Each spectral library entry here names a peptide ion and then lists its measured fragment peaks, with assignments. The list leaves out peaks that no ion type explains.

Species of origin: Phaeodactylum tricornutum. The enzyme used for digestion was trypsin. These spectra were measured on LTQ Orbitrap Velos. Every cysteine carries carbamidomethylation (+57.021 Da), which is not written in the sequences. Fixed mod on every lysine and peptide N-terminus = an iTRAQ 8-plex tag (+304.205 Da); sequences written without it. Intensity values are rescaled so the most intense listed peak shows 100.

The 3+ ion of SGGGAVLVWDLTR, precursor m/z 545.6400
BEGIN PEAKS
159.09 | 11 "immonium W"
305.21 | 8 "whole tag"
337.17 | 9 "y5-NH3 2+"
345.68 | 7 "y5 2+"
389.25 | 8 "y3"
395.21 | 9 "y6 2+"
504.28 | 33 "y4"
563.30 | 17 "b4"
606.35 | 6 "a5"
634.34 | 70 "b5"
690.36 | 100 "y5"
733.41 | 92 "b6"
789.42 | 59 "y6"
846.49 | 57 "b7"
902.51 | 37 "y7"
945.57 | 12 "b8"
END PEAKS
Conf.: 99%

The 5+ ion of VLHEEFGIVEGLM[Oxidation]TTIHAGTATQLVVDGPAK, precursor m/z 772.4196
BEGIN PEAKS
101.07 | 23 "immonium Q"
230.11 | 6 "int(TQ)"
310.20 | 58 "y3 2+"
338.72 | 24 "y4 2+"
396.23 | 7 "y5 2+"
436.76 | 6 "y6-H2O 2+"
445.76 | 18 "y6 2+"
451.31 | 35 "y1"
456.75 | 7 "b5 2+"
522.35 | 15 "y2"
558.80 | 21 "b7 2+"
615.34 | 36 "b8 2+"
619.40 | 85 "y3"
664.88 | 41 "b9 2+"
676.42 | 78 "y4"
729.40 | 33 "b10 2+"
757.91 | 31 "b11 2+"
791.45 | 100 "y5"
814.45 | 28 "b12 2+"
819.43 | 18 "b20 3+"
872.51 | 15 "y6-H2O"
876.79 | 24 "b22 3+"
887.98 | 8 "b13 2+"
890.52 | 63 "y6"
919.48 | 27 "b23 3+"
938.48 | 7 "b14 2+"
957.17 | 17 "b24 3+"
989.59 | 9 "y7"
1229.70 | 8 "b8"
1264.17 | 7 "b21 2+"
1305.68 | 10 "b22-H2O 2+"
1314.67 | 7 "b22 2+"
1315.19 | 7 "y23 2+"
END PEAKS
Conf.: 99%

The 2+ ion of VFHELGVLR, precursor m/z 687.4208
BEGIN PEAKS
110.07 | 69 "immonium H"
112.09 | 12 "immonium R-NH3"
158.09 | 14 "y1-NH3"
175.12 | 100 "y1"
271.18 | 18 "y2-NH3"
288.20 | 13 "y2"
305.21 | 50 "whole tag"
376.28 | 21 "a1"
404.28 | 85 "b1"
409.23 | 28 "b4 2+"
414.18 | 30 "int(FHE)"
444.29 | 16 "y4"
494.28 | 24 "b6 2+"
551.35 | 34 "b2"
557.38 | 59 "y5"
823.48 | 50 "y7"
970.55 | 96 "y8"
END PEAKS
Conf.: 90%

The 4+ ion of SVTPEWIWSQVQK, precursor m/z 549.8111
BEGIN PEAKS
101.07 | 22 "immonium Q"
159.09 | 97 "immonium W"
199.11 | 8 "int(TP)"
216.10 | 17 "int(SQ)"
227.10 | 27 "int(PE)"
228.13 | 9 "int(QV)"
272.18 | 19 "int(WI-CO)"
290.19 | 15 "y2 2+"
300.17 | 14 "int(WI)"
305.21 | 22 "whole tag"
315.17 | 6 "int(SQV)"
339.72 | 10 "y3 2+"
384.17 | 8 "int(WSQ-H2O)"
392.24 | 37 "b1"
402.18 | 8 "int(WSQ)"
413.18 | 33 "int(PEW)"
451.32 | 100 "y1"
463.32 | 9 "a2"
473.30 | 16 "b2-H2O"
491.31 | 87 "b2"
526.27 | 25 "int(PEWI)"
531.80 | 5 "y6-NH3 2+"
540.31 | 8 "y6 2+"
561.36 | 14 "y2-H2O"
562.35 | 51 "y2-NH3"
574.35 | 31 "b3-H2O"
579.37 | 91 "y2"
592.36 | 87 "b3"
678.44 | 41 "y3"
712.34 | 12 "int(PEWIW)"
789.47 | 5 "y4-NH3"
799.37 | 6 "int(PEWIWS)"
802.94 | 8 "y10 2+"
806.50 | 9 "y4"
818.45 | 51 "b5"
893.53 | 28 "y5"
1004.53 | 25 "b6"
1079.61 | 20 "y6"
1117.62 | 23 "b7"
END PEAKS
Conf.: 99%

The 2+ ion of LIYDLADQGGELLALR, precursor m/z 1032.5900
BEGIN PEAKS
112.09 | 6 "immonium R-NH3"
136.08 | 6 "immonium Y"
158.09 | 4 "y1-NH3"
175.12 | 44 "y1"
185.13 | 4 "int(LA)"
187.07 | 4 "int(AD)"
244.09 | 6 "int(DQ)"
271.17 | 5 "y2-NH3"
288.21 | 4 "y2"
298.21 | 4 "int(LLA)"
300.16 | 5 "int(DLA)"
305.21 | 23 "whole tag"
342.21 | 4 "y3-NH3"
357.18 | 4 "int(GGEL)"
359.24 | 7 "y3"
372.15 | 5 "int(ADQG)"
390.30 | 18 "a1"
392.18 | 7 "int(IYD)"
418.29 | 100 "b1"
472.32 | 5 "y4"
503.38 | 8 "a2"
531.38 | 26 "b2"
585.41 | 15 "y5"
694.45 | 3 "b3"
771.48 | 4 "y7"
809.47 | 21 "b4"
828.49 | 9 "y8"
922.55 | 6 "b5"
938.54 | 4 "y9-H2O"
939.53 | 14 "y9-NH3"
956.55 | 60 "y9"
993.59 | 4 "b6"
1054.56 | 4 "y10-NH3"
1071.58 | 11 "y10"
1108.61 | 7 "b7"
1142.61 | 14 "y11"
1255.70 | 39 "y12"
1370.73 | 15 "y13"
1533.79 | 29 "y14"
1646.87 | 24 "y15"
1759.96 | 19 "b14-NH3"
END PEAKS
Conf.: 99%